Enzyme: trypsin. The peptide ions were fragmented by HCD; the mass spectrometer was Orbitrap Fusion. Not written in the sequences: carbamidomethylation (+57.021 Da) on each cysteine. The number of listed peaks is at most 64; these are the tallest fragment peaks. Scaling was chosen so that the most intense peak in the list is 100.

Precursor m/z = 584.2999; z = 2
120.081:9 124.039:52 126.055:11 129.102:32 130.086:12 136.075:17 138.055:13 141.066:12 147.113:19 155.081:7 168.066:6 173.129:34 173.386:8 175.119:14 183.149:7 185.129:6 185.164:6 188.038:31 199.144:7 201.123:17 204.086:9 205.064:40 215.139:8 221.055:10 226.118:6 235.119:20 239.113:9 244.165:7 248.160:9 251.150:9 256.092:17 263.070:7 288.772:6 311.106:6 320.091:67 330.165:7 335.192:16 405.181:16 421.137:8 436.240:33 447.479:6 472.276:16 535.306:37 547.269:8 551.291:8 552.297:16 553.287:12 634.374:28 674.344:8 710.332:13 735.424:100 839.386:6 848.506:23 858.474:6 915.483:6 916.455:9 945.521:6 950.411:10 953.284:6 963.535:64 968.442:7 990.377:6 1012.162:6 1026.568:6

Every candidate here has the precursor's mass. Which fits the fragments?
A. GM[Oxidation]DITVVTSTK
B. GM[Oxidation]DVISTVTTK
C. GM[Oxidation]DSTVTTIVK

Candidate A: GM[Oxidation]DITVVTSTK.

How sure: confident
Peak labels:
- y1-H2O, 129.10
- y1-NH3, 130.09
- b2-CH4SO, 141.07
- y1, 147.11
- int TV-CO, 173.13
- int VV, 199.14
- int TV, 201.12
- b2, 205.06
- int IT, 215.14
- y2, 248.16
- b3-CH4SO, 256.09
- int M[Oxidation]D, 263.07
- b3, 320.09
- int DIT, 330.17
- y3, 335.19
- y4, 436.24
- y5, 535.31
- precursor-CH4SO²⁺, 552.30
- y6, 634.37
- y7, 735.42
- y8, 848.51
- y9-H2O, 945.52
- y9, 963.54